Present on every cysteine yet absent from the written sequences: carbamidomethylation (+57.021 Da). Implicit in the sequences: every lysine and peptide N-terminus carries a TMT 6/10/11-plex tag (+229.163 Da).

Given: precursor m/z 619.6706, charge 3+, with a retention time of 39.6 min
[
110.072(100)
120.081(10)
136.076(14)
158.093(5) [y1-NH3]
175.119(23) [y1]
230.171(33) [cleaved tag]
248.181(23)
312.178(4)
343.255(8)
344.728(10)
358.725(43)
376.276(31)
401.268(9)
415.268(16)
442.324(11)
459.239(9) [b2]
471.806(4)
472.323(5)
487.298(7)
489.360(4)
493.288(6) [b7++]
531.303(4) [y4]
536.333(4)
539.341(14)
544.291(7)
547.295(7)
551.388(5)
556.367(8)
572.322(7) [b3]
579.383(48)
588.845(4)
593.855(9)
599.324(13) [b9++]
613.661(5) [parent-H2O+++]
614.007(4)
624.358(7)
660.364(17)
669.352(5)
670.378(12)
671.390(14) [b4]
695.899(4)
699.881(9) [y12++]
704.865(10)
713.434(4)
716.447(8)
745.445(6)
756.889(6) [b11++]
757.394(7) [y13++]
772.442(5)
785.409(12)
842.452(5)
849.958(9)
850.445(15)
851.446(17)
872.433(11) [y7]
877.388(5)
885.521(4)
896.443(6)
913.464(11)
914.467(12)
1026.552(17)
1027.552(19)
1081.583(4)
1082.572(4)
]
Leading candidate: NDIVSARPDEWLGR 90%
Mods: only the fixed ones
Mass error: +8.4 ppm
Share of listed intensity explained: 19%
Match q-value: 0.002
Protein match: Hexosyltransferase (Chpf, F7F860)
Organism: Rattus norvegicus
Order taken from the database: S5-R7, P8-D9, L12-G13
Further peaks fit a co-eluting peptide: LVHHILQDMYK, charge 3, m/z 619.03; its peaks: 376.276: y1; 442.324: b2; 539.341: y2; 579.383: b3; 670.378: y3; 785.409: y4; 913.464: y5; 1026.552: y6

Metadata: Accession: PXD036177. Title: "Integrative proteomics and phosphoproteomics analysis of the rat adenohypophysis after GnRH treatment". The sample was taken from Rattus norvegicus. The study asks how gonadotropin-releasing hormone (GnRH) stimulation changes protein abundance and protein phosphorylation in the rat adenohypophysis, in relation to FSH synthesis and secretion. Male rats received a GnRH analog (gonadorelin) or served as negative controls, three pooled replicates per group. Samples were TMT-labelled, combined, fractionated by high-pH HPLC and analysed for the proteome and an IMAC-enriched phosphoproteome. Sample conditions: material: adenohypophysis; multiplexed conditions: negative control and GnRH (gonadorelin) treated. Enzyme used for proteolysis: trypsin. The instrument was Q Exactive HF, and the fragmentation method was HCD.